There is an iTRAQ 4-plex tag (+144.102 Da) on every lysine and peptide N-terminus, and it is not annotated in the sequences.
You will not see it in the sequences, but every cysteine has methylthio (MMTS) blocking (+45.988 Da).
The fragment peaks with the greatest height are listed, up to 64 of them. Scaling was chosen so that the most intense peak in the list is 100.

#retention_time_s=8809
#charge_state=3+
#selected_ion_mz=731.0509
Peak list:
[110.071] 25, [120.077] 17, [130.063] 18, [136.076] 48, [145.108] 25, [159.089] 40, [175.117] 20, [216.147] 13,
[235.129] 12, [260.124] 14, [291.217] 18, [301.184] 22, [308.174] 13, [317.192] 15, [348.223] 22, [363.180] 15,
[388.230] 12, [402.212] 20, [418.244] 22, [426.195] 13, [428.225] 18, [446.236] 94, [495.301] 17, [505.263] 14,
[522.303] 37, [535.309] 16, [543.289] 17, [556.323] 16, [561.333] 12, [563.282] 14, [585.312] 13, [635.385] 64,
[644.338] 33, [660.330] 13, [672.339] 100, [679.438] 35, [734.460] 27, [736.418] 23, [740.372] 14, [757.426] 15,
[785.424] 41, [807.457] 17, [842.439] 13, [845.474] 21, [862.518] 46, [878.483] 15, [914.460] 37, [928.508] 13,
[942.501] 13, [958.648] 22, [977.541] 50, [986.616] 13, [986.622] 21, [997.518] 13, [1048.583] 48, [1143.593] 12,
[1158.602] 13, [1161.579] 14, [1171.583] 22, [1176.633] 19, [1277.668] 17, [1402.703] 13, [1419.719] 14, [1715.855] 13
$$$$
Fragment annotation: 175.117: y(1); 522.303: y(4); 635.385: y(5); 734.460: y(6); 862.518: y(7); 977.541: y(8); 1048.583: y(9); 1176.633: y(10); 1277.668: y(11); 216.147: b(1); 317.192: b(2); 446.236: b(3); 543.289: b(4); 672.339: b(5); 785.424: b(6); 914.460: b(7); 845.474: y(7)-NH3; 428.225: b(3)-H2O; 418.244: a(3); 644.338: a(5); 136.076: immonium Y; 145.108: tag ion
Putative IDs:
1. ATEPELETQADQVLAYLR | firm
Mods: only the fixed ones
Theoretical neutral mass: 2190.1290 Da
Precursor mass error: +0.8 ppm
Explained intensity: 53%
Cleavages seen: 15 of 17
Protein match: DUF484 family protein (DN052_10040, A0A2W1K2J4)
Precursor neutral mass: 2190.131 Da
Stretches of unproven order: A15-L17

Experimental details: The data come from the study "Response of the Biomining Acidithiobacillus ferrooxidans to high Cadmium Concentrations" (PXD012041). Sampled organism(s): Acidithiobacillus ferrooxidans ATCC 53993. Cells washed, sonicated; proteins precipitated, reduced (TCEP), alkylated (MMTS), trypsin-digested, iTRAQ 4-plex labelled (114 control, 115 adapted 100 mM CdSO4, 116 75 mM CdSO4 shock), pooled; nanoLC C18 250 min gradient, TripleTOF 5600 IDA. Sample details: strain: ATCC 53993; material: cells; itraq mix: control (114), adapted to 100 mM CdSO4 (115), 60 min shock in 75 mM CdSO4 (116). The peptides result from digestion with trypsin. Instrument of acquisition: TripleTOF 5600.